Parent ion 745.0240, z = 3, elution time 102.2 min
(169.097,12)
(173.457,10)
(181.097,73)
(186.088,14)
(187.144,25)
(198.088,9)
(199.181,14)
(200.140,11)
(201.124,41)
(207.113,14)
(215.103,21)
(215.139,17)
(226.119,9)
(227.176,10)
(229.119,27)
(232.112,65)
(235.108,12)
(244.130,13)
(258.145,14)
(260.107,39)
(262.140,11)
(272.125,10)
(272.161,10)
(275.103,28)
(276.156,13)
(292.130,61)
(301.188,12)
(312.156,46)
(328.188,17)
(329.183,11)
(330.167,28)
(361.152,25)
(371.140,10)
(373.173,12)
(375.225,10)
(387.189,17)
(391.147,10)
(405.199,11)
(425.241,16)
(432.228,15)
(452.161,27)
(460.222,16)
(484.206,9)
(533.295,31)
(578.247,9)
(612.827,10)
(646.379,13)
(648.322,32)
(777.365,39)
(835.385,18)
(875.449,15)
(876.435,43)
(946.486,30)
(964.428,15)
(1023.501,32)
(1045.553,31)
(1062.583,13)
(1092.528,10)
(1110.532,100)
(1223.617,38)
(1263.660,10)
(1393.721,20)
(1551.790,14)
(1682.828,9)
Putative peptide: YQC[Carbamidomethyl]VMGTGLISFVEDKEEK (prob. 99%)
Elemental formula: C97H153N23O33S2
Calculated mass: 2232.0443 Da
Precursor error: +2.6 ppm
Explained intensity: 41%
Bond coverage: 14 of 18
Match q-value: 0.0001
Protein's organism: Fusobacterium nucleatum
Measured neutral mass: 2232.050 Da
Residues the ladder does not order: Y1-Q2, G6-T7, G8-L9, E18-K19
Fragment assignments: 258.145 = y2-H2O; 272.161 = int TGL; 275.103 = b2-NH3; 276.156 = y2; 292.130 = b2; 329.183 = int GTGL; 373.173 = int EDK; 387.189 = y3-H2O; 391.147 = int C[Carbamidomethyl]VM; 405.199 = y3; 452.161 = b3; 533.295 = y4; 648.322 = y5; 777.365 = y6; 876.435 = y7; 1023.501 = y8; 1092.528 = y9-H2O; 1110.532 = y9; 1223.617 = y10; 1393.721 = y12; 1551.790 = y14; 1682.828 = y15

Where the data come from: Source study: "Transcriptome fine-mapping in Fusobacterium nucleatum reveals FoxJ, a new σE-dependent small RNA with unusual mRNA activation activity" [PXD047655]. Sample species: Fusobacterium nucleatum subsp. nucleatum ATCC 23726. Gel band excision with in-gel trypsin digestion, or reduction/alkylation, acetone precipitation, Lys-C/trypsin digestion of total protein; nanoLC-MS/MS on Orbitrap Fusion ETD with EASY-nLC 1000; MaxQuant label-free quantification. Sample conditions: strain: ATCC 23726; material: cells; genome: NZ_CP028109.1. The sample was digested using trypsin. Acquisition details: instrument Orbitrap Fusion, fragmentation HCD.